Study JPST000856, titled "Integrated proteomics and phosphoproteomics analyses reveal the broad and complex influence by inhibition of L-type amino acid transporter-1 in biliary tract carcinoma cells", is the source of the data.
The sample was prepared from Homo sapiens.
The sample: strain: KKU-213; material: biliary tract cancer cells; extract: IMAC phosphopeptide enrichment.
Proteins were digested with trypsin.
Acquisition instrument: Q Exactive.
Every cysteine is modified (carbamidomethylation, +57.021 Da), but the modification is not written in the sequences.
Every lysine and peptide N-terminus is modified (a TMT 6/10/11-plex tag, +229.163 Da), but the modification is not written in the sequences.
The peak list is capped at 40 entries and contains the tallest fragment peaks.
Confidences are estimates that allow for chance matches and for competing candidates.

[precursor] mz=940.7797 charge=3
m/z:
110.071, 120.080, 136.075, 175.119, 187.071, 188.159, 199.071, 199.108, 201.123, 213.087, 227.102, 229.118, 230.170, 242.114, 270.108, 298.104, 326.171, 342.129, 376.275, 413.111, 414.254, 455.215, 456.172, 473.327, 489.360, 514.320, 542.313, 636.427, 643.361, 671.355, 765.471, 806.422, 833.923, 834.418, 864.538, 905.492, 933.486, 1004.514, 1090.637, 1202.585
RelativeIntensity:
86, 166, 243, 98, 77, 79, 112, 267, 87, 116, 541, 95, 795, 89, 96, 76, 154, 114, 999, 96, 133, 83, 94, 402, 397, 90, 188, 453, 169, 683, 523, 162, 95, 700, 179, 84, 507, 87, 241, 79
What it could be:
1) PSQEYVAS(ph)EGEEDPEVEFLK [firm, 99%]
Modifications: phosphorylation on S8
Molecular formula: C116[13C]8H189N24[15N]2O46P
Explained intensity: 86%
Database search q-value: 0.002
Taxon: Homo sapiens
Precursor neutral mass: 2819.317 Da
Residues the ladder does not order: P1-S2, A7-D13, P14-E15
What each peak is: imm. F (120.080), imm. Y (136.075), internal-EG (187.071), internal-PE-CO (199.108), internal-EV-CO (201.123), internal-DP (213.087), internal-PE (227.102), internal-EV (229.118), whole tag (230.170), internal-PEV (326.171), internal-EDP (342.129), y1 (376.275), b2 (414.254), internal-PEVE (455.215), y2 (489.360), a3 (514.320), b3 (542.313), y3 (636.427), a4 (643.361), b4 (671.355), y4 (765.471), a5 (806.422), b5 (834.418), y5 (864.538), a6 (905.492), b6 (933.486), y7 (1090.637), b9-H3PO4 (1202.585)